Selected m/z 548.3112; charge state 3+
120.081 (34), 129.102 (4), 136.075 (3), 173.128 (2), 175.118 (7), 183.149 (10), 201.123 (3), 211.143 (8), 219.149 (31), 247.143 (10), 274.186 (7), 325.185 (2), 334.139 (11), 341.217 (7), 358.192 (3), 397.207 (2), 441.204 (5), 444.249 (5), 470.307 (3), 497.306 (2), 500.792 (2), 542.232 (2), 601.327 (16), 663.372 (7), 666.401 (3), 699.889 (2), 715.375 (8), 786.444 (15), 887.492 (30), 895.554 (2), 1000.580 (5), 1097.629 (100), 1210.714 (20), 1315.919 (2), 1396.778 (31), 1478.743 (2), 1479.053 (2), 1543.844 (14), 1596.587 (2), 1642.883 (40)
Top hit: VFADLPITGKPTEVR
ID confidence: very high
Runners-up: n/a
Mods: none
Precursor mass error: +1.7 ppm
Fragment ions: 120.081 (F immonium); 175.118 (y1); 183.149 (internal-LP-CO); 211.143 (internal-LP); 219.149 (a2); 247.143 (b2); 274.186 (y2); 334.139 (internal-FAD); 397.207 (internal-ADLP); 444.249 (y8++); 497.306 (internal-PITGK); 500.792 (y9++); 601.327 (y5); 663.372 (y12++); 786.444 (y7); 887.492 (y8); 1000.580 (y9); 1097.629 (y10); 1210.714 (y11); 1396.778 (y13); 1543.844 (y14)

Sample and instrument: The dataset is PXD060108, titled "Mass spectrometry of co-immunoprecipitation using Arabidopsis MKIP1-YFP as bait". This sample is of Arabidopsis thaliana origin. Sample details: strain: Col-0; extract: anti-YFP co-immunoprecipitate. Digest: trypsin. The spectra were recorded on Q Exactive. Note that fragments of known charge are reported as if singly charged.